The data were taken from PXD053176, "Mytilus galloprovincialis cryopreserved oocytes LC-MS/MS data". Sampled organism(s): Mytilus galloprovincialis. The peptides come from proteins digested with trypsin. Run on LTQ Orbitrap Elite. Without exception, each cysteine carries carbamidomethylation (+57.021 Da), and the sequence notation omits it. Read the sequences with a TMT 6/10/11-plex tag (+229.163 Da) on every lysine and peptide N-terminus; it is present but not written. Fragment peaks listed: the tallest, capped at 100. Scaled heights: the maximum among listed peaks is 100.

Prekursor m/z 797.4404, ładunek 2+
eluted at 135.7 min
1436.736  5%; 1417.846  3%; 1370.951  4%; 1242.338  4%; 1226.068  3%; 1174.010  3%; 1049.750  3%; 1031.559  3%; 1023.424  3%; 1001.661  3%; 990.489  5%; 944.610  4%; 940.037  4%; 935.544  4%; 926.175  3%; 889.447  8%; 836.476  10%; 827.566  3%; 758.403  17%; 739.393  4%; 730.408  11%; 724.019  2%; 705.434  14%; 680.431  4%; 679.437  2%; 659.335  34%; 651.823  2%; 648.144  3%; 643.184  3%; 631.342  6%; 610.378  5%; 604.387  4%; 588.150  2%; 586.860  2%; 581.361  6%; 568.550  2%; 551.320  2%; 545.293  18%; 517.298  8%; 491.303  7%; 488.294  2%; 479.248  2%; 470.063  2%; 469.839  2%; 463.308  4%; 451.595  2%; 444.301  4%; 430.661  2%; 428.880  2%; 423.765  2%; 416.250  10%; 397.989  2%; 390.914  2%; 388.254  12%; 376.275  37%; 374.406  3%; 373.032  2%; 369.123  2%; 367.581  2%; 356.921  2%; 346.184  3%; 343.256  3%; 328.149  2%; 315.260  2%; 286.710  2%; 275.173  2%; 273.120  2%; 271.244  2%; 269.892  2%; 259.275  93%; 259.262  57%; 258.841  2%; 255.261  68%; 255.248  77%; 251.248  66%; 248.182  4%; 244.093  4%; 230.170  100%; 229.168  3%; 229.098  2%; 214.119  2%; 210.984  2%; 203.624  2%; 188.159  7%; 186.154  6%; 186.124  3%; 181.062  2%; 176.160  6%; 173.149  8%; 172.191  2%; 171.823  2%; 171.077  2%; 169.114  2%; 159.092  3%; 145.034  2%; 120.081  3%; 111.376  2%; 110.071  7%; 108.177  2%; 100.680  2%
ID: WENVMTIDK
Confidence in the match: 80%
Alternatives: WENVMTLDK (confidence 20%)
Precursor neutral mass: 1592.866 Da
Annotated peaks for the leading candidate: 159.09 = imm. W; 230.17 = tag ion; 376.28 = y1; 388.25 = a1; 416.25 = b1; 491.30 = y2; 517.30 = a2; 545.29 = b2; 604.39 = y3; 631.34 = a3; 659.34 = b3; 705.43 = y4; 730.41 = a4; 758.40 = b4; 836.48 = y5; 889.45 = b5; 935.54 = y6; 990.49 = b6